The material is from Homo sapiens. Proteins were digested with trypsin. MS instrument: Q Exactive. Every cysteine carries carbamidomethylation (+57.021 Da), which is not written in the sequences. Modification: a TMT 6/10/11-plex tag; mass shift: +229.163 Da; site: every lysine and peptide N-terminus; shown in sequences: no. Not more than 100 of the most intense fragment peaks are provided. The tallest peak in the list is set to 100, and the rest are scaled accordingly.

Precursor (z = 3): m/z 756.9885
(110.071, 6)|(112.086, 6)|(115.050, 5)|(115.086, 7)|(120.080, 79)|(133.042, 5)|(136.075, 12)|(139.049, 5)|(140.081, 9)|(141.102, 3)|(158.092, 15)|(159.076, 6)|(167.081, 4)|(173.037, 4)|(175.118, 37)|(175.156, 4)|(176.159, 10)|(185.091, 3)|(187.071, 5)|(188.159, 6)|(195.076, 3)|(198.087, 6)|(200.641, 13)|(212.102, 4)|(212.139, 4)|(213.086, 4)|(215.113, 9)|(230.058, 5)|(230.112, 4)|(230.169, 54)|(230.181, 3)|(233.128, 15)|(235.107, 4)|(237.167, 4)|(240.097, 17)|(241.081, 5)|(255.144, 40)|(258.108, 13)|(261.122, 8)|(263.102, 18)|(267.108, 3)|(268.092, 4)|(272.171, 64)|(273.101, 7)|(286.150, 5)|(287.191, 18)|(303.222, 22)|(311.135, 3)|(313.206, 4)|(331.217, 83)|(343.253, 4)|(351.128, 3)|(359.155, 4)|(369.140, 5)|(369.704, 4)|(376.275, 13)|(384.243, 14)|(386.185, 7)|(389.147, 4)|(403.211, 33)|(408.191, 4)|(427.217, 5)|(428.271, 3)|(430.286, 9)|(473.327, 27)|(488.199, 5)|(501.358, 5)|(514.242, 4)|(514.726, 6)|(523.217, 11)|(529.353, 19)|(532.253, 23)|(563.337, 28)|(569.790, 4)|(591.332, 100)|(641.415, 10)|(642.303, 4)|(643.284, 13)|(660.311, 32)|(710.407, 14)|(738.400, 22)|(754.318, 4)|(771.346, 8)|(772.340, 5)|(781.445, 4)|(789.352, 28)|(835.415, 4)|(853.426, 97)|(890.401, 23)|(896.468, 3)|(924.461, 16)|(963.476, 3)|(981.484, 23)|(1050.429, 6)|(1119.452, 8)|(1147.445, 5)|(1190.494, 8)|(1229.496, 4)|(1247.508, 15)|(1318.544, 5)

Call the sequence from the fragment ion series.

With a charge of 3+, the precursor at m/z 756.9885 amounts to 2267.944 Da as a neutral molecule.

y series, C-terminal end first, starting from the mass of water plus a proton (19.018):
y1 175.118: +156.100 = R
y2 272.171: +97.053 = P
y3 403.211: +131.040 = M
y4 532.253: +129.042 = E
y5 660.311: +128.058 = Q
y6 789.352: +129.041 = E
y7 890.401: +101.049 = T
y8 1050.429: +160.028 = C(+57.02)
Gap from the last y ion to MH+: 1218.52 = an open gap

Here is the b series, read from the N-terminus and starting from a proton (1.007):
b1 331.217: +330.210 = T with the terminal +229.16
b2 428.271: +97.054 = P
b3 591.332: +163.061 = Y
b4 738.400: +147.068 = F
b5 853.426: +115.026 = D
b6 924.461: +71.035 = A
b7 981.484: +57.023 = G

The complement of y 1050.429 lies 238.05 from b 981.484: an open gap

Together the steps give TPYFDAG<gap 238.05>CTEQEMPR, with each open stretch written as its mass.

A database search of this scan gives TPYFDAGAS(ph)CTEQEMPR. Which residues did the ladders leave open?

238.05 = AS(ph) (calculated 238.035)
Its calculated mass is 2267.943 Da, and the precursor gives 2267.944.

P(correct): 99%
Peak assignments: 175.118 y_1+ +R, 272.171 y_2+ +P, 403.211 y_3+ +M, 532.253 y_4+ +E, 660.311 y_5+ +Q, 789.352 y_6+ +E, 890.401 y_7+ +T, 1050.429 y_8+ +C, 331.217 b_1+ +T, 428.271 b_2+ +P, 591.332 b_3+ +Y, 738.400 b_4+ +F, 853.426 b_5+ +D, 924.461 b_6+ +A, 981.484 b_7+ +G, 158.092 y_1-NH3+, 255.144 y_2-NH3+, 386.185 y_3-NH3+, 514.242 y_4-H2O+, 642.303 y_5-H2O+, 643.284 y_5-NH3+, 771.346 y_6-H2O+, 1119.452 y_9-H3PO4+, 1190.494 y_10-H3PO4+, 1247.508 y_11-H3PO4+, 1318.544 y_12-H3PO4+, 835.415 b_5-H2O+, 963.476 b_7-H2O+, 303.222 a_1+, 563.337 a_3+, 710.407 a_4+, 896.468 a_6+, 159.076 int. DA-CO, 187.071 int. DA, 230.112 int. EQ-CO, 233.128 int. PY-CO, 235.107 int. FD-CO, 240.097 int. EQ-H2O, 258.108 int. EQ, 261.122 int. PY, 263.102 int. FD, 311.135 int. YF, 359.155 int. TEQ, 389.147 int. QEM, 408.191 int. PYF, 488.199 int. TEQE, 523.217 int. PYFD, 112.086 Imm-R-NH3, 120.080 Imm-F, 133.042 Imm-C(cam), 136.075 Imm-Y, 230.169 tag ion